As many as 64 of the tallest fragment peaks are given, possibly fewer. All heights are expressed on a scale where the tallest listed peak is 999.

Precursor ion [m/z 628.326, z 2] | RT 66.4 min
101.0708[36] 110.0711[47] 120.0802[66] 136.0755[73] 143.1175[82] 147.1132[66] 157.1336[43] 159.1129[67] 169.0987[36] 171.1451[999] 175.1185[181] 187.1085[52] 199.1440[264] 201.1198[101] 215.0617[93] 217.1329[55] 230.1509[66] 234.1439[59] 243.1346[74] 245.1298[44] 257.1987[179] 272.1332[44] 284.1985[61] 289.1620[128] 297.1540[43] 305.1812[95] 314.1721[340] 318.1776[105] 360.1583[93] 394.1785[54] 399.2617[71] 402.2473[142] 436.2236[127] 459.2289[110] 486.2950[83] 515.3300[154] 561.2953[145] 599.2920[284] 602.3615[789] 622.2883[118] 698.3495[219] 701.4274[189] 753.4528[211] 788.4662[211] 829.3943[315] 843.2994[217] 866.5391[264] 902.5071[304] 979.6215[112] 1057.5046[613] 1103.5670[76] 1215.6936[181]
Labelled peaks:
147.1132,y1
234.1439,y2
305.1812,y3
436.2236,y4
599.2920,y5
698.3495,y6
829.3943,y7
1057.5046,y9
199.1440,b2
314.1721,b3
360.1583,internal DLM
394.1785,internal MVY
459.2289,internal VDLM
136.0755,imm. Y
Top candidate: VVDLMVYMASK [99%]
Mods: none
Elemental formula: C56H94N12O16S2
Intensity explained: 32%
Cleavages seen: 9 of 10
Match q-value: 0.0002
Precursor neutral mass: 1254.637 Da
Order not shown by the fragments: none

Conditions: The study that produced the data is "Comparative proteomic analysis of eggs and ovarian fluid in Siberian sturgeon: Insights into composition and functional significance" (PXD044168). In terms of species, the sample is from Acipenser baerii. The protease here was trypsin. Note that the instrument was Orbitrap Exploris 480.